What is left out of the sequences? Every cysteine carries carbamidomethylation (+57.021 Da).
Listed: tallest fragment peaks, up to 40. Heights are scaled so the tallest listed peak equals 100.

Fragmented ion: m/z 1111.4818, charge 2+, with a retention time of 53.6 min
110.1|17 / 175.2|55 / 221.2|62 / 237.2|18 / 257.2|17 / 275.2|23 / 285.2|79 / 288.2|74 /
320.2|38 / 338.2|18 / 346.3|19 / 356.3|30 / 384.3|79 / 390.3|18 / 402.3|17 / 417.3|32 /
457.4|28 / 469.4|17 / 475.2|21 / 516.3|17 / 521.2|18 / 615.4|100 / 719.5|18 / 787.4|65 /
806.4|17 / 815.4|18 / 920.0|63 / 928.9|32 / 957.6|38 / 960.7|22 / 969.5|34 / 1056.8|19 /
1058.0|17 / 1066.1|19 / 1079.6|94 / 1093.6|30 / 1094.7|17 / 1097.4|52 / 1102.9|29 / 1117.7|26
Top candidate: M[Oxidation]HVHDENN[Ammonia-loss]ECGIGDVVEIR
Probability: 0.35
Next best: M[Oxidation]HVHDEN[Ammonia-loss]NECGIGDVVEIR (prob. 0.35); something unlisted (prob. 0.30)
Neutral mass: 2220.949 Da
Assignments for the leading candidate: y1 175.2, y2 288.2, y3 417.3, y4 516.3, y5 615.4, y7 787.4, y9 957.6, y10 1117.7, y16²⁺ 920.0, y17²⁺ 969.5, b2 285.2, b3 384.3, b4 521.2, y17-H2O²⁺ 960.7, a2 257.2, a3 356.3, immonium H 110.1

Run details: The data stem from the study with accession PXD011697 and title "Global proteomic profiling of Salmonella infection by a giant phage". Sample conditions: organism: Salmonella enterica serovar Typhimurium; material: cells; medium: M9CA medium with glucose. Digestion was done with trypsin. Mass spectrometer used: Orbitrap Fusion Lumos. Fragment tolerance: 0.5 m/z.